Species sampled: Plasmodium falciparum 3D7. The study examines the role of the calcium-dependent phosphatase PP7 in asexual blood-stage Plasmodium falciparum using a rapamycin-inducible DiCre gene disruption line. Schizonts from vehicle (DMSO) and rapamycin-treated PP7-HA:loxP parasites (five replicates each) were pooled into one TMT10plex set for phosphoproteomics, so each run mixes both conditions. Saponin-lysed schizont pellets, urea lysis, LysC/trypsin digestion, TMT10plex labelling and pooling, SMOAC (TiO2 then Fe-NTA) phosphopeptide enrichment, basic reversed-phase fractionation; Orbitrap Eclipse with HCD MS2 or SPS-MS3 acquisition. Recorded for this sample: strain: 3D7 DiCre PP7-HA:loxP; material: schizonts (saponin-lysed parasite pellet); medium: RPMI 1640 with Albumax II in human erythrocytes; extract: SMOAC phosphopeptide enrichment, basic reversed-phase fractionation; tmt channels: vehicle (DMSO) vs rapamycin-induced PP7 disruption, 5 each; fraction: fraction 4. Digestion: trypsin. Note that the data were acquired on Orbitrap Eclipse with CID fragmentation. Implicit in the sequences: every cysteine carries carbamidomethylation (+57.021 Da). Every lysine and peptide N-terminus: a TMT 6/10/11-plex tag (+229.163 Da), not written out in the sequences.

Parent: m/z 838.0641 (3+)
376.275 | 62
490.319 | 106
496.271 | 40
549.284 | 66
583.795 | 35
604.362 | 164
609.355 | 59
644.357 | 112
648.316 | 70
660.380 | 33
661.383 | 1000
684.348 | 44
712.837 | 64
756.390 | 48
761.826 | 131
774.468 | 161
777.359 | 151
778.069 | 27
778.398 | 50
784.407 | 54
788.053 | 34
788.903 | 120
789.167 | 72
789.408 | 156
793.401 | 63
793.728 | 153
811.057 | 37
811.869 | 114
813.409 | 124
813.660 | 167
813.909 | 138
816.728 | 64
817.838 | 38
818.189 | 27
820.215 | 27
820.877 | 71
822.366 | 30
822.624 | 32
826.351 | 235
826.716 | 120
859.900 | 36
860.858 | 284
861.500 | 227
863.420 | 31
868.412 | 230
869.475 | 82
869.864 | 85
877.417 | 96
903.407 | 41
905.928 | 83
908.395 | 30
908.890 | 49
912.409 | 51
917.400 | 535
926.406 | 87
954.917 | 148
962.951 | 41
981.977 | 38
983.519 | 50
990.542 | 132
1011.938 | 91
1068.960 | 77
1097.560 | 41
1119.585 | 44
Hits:
1. EHIM[Oxidation]INNS[Phospho]EEESIGNNK	very strong, 99%
Monoisotopic mass: 2511.1718 Da; Bonds covered: 14 of 16; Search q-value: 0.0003; Protein: GYF domain-containing protein (PF3D7_1031600, Q8IJ89); Protein positions: 607-623; Organism: Plasmodium falciparum; Measured neutral mass: 2511.170 Da
Peak identities:
- y4, 661.383
- b13-H2O^2, 917.400
- b12-H2O^2, 860.858
- b11^2, 826.351
- y6, 861.500
- y3, 604.362
- y5, 774.468
- b11-H3PO4^2, 777.359
- b14^2, 954.917
- y7, 990.542
- b10^2, 761.826
- y4-NH3, 644.357
- y2, 490.319
- b13-H3PO4^2, 877.417
- b15^2, 1011.938
- b13^2, 926.406
- b12^2, 869.864
- b14-H3PO4^2, 905.928
- b5, 869.475
- b16^2, 1068.960
- b12-H3PO4^2, 820.877
- b9-H3PO4^2, 648.316
- b7^2, 549.284
- prec-CH4SO^3, 816.728
- b10-H3PO4^2, 712.837
- y1, 376.275
- b3, 609.355
- b6, 983.519
- b4, 756.390
- y8, 1119.585
- b15-H3PO4^2, 962.951
- b7, 1097.560
- b2, 496.271
- b11-NH3^2, 817.838
- b8-H3PO4^2, 583.795
- y12^2, 822.366